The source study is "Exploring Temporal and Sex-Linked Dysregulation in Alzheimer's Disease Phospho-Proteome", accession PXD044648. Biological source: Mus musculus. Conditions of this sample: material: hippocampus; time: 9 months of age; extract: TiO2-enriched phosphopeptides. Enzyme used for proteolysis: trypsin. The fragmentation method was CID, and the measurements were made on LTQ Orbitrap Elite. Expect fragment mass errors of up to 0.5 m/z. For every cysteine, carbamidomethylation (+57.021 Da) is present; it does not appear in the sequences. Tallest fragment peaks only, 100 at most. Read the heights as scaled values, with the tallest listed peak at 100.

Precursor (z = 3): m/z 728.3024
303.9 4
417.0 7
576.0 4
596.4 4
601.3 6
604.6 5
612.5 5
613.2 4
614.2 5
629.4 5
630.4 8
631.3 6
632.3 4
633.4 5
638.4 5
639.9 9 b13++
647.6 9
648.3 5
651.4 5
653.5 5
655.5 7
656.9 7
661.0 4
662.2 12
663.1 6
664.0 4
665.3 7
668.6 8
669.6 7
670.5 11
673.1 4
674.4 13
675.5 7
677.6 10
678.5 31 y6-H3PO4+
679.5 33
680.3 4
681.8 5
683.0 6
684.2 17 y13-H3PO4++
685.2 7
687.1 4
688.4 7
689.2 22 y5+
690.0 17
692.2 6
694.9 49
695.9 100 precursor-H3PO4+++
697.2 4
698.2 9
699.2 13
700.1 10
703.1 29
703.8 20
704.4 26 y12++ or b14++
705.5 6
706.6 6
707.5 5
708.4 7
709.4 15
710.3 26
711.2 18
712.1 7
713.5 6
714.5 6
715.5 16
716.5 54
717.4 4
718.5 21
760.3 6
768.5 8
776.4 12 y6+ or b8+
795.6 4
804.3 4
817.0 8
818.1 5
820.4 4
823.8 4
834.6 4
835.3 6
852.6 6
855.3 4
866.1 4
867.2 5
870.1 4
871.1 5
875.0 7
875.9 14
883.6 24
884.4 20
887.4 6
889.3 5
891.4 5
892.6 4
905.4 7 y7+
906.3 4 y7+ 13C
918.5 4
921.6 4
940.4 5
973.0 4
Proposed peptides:
- GDMISQSGLSNSTESLDS(+79.97)M(+15.99)K (prob. 65%)
- GDM(+15.99)ISQSGLSNSTESLDS(+79.97)MK (prob. 30%)
Measured neutral mass: 2181.885 Da